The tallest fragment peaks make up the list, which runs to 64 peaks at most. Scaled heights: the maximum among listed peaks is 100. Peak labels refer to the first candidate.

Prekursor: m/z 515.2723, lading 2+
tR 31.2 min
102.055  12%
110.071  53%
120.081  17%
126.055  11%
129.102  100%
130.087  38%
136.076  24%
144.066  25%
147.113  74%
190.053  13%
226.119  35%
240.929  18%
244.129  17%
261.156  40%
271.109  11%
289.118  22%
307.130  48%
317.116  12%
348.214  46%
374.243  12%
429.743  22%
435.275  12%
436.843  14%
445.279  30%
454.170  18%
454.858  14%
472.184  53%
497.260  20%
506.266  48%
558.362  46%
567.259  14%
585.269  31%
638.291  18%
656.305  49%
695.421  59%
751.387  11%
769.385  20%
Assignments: y1 +K 147.113 | y2 +N 261.156 | y3 +I 374.243 | y4 +A 445.279 | y5 +L 558.362 | y6 +H 695.421 | y6++ 348.214 | y7++ +Y 429.743 | b3 +(+42.01)-EYH 472.184 | b4 +L 585.269 | b5 +A 656.305 | b6 +I 769.385 | y1-H2O 129.102 | y1-NH3 130.087 | y2-NH3 244.129 | b2-H2O 317.116 | b3-H2O 454.170 | b4-H2O 567.259 | b5-H2O 638.291 | a1 144.066 | a2 307.130 | parent-H2O++ 506.266 | internal HLAI 435.275 | Imm-E 102.055 | Imm-H 110.071 | Imm-Y 136.076
Likeliest peptide: (+42.01)-EYHLAINK (99%)
PTMs: acetylation on the N-terminus | Formula: C47H72N12O14 | Calculated monoisotopic mass: 1028.5291 Da | Mass error: +0.9 ppm | Explained intensity: 83% | Bond coverage: 7 of 7 | Source protein: Galactose mutarotase (GALM, Q96C23) | Taxon: Homo sapiens | Residues the ladder does not order: none

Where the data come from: In terms of species, the sample is from Homo sapiens. Digestion protease: trypsin. Precursor fragmentation: HCD.